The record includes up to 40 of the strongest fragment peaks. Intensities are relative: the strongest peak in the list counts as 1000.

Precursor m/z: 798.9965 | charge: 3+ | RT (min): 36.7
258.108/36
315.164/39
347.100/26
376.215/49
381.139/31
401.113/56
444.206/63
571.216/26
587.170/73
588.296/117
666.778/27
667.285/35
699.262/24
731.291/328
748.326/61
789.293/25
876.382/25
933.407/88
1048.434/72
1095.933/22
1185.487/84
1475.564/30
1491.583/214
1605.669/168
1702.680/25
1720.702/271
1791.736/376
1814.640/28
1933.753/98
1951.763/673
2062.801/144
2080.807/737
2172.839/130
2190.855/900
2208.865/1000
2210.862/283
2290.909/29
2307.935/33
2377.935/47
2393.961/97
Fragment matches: 376.215 [y3], 588.296 [y5], 748.326 [y6], 876.382 [y7], 933.407 [y8], 1048.434 [y9], 1185.487 [y10], 666.778 [y11++], 1605.669 [y13], 1720.702 [y14], 1791.736 [y15], 1951.763 [y16], 2080.807 [y17], 2208.865 [y18], 2307.935 [y19], 315.164 [b3], 444.206 [b4], 1475.564 [y12-NH3], 1702.680 [y14-H2O], 1933.753 [y16-H2O], 2062.801 [y17-H2O], 2190.855 [y18-H2O], 1095.933 [y18-H2O++], 2290.909 [y19-NH3], 258.108 [internal-QE], 347.100 [internal-C(+57.02)AD], 667.285 [y11++ isotope]
Best hit: SVQEC(+57.02)ADLC(+57.02)FHDGQC(+57.02)PDTQK
Confidence: 0.99
PTMs: carbamidomethylation on C5, carbamidomethylation on C9 and carbamidomethylation on C15
Precursor error: +0.1 ppm
Backbone bonds with an ion: 15 of 19
Neutral mass: 2393.968 Da

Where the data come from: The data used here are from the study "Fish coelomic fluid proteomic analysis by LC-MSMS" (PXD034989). The digest was prepared with trypsin. Analysis was carried out on timsTOF Pro.